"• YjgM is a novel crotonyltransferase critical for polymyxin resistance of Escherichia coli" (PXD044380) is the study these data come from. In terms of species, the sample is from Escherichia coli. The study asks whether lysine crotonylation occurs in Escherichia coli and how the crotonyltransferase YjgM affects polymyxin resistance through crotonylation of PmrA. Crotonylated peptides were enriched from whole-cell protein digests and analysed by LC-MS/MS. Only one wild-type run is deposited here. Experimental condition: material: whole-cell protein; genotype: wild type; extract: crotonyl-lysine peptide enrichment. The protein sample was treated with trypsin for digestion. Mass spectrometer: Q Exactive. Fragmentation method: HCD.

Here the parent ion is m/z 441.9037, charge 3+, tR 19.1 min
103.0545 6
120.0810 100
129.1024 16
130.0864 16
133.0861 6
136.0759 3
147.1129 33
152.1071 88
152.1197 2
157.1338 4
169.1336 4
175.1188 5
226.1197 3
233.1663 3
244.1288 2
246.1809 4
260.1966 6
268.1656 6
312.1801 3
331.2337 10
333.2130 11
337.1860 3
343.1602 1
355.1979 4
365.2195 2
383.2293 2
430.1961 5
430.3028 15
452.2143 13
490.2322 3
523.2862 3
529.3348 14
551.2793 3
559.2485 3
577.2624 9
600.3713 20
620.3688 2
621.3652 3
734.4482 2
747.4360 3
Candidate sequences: {"DKGEFFAK[+68.0262]SVK": "very high, 99%"}
Mods: crotonylation on K8
Formula: C62H94N14O18
Calculated monoisotopic mass: 1322.6871 Da
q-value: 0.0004
From protein: UPF0325 protein YaeH (yaeH, P62769)
Taxon: Escherichia coli
Assignments:
147.1129: y1 +K
246.1809: y2 +V
333.2130: y3 +S
529.3348: y4 +K[+68.0262]
600.3713: y5 +A
747.4360: y6 +F
244.1288: b2 +DK
430.1961: b4 +GE
577.2624: b5 +F
129.1024: y1-H2O
130.0864: y1-NH3
365.2195: y6-H2O++
226.1197: b2-H2O
559.2485: b5-H2O
268.1656: int(AK[+68.0262])
337.1860: int(AK[+68.0262]S-H2O)
355.1979: int(AK[+68.0262]S)
383.2293: int(K[+68.0262]SV)
120.0810: Imm-F